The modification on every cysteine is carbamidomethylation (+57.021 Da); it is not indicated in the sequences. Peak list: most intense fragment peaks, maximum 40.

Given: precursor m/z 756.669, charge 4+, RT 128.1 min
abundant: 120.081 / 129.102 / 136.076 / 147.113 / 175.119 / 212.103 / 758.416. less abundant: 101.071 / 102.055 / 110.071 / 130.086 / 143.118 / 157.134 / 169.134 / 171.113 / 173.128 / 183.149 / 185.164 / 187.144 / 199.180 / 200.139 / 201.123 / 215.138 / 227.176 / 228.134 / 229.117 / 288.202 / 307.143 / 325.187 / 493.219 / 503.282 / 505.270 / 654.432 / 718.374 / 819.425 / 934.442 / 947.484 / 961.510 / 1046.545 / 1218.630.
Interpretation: ALKEENIQTLLINPNIATVQTSQGLADK with an M+1 precursor (strong, 85%)
Modifications: none
Elemental formula: C131H224N36O45
Matched intensity: 31%
Order not fixed by the main ion series: A1-I16, A17-T18, S22-Q23, G24-D27
Identified fragments: 147.113 (y1), 503.282 (y5), 718.374 (y7), 819.425 (y8), 947.484 (y9), 1046.545 (y10), 1218.630 (y12), 129.102 (y1-H2O), 130.086 (y1-NH3), 505.270 (b9-H2O++), 157.134 (a2), 101.071 (immonium Q), 102.055 (immonium E)

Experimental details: Derived from Homo sapiens. Sample conditions: strain: primary erythroid progenitor (CFU-E) cells; material: whole cell lysate; clinical group: healthy donor; treatment: unstimulated, growth factor deprived; method: label-free LC-MS/MS, Q Exactive. Protease for the digest: trypsin. Fragmentation = HCD.